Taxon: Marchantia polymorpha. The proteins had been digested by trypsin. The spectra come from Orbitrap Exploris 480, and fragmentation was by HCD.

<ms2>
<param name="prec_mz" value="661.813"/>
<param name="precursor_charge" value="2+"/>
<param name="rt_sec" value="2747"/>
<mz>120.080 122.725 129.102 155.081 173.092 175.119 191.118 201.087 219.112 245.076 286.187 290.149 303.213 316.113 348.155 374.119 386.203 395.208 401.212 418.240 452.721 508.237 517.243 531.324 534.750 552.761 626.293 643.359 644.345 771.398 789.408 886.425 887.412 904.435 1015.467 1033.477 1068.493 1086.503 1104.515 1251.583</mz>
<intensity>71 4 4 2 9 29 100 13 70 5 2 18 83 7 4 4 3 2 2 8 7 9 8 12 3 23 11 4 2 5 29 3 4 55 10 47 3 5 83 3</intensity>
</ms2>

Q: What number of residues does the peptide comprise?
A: Peptide length = 11 residues.

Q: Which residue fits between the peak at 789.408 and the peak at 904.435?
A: The residue mass of aspartate (D) is 115.027, which matches the gap of 115.027.

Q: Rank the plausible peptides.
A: AFAEDEELDKR
Conf.: 0.99

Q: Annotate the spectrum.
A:
* 175.119 = y1+
* 303.213 = y2+
* 418.240 = y3+
* 531.324 = y4+
* 789.408 = y6+
* 395.208 = y6++
* 904.435 = y7+
* 452.721 = y7++
* 1033.477 = y8+
* 517.243 = y8++
* 1104.515 = y9+
* 552.761 = y9++
* 1251.583 = y10+
* 626.293 = y10++
* 219.112 = b2+
* 290.149 = b3+
* 286.187 = y2-NH3+
* 401.212 = y3-NH3+
* 771.398 = y6-H2O+
* 386.203 = y6-H2O++
* 886.425 = y7-H2O+
* 887.412 = y7-NH3+
* 1015.467 = y8-H2O+
* 508.237 = y8-H2O++
* 1086.503 = y9-H2O+
* 191.118 = a2+
* 173.092 = int AE-CO
* 201.087 = int AE
* 245.076 = int ED
* 316.113 = int AED
* 348.155 = int FAE
* 374.119 = int EDE
* 120.080 = immonium F

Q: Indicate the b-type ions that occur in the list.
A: b2 and b3.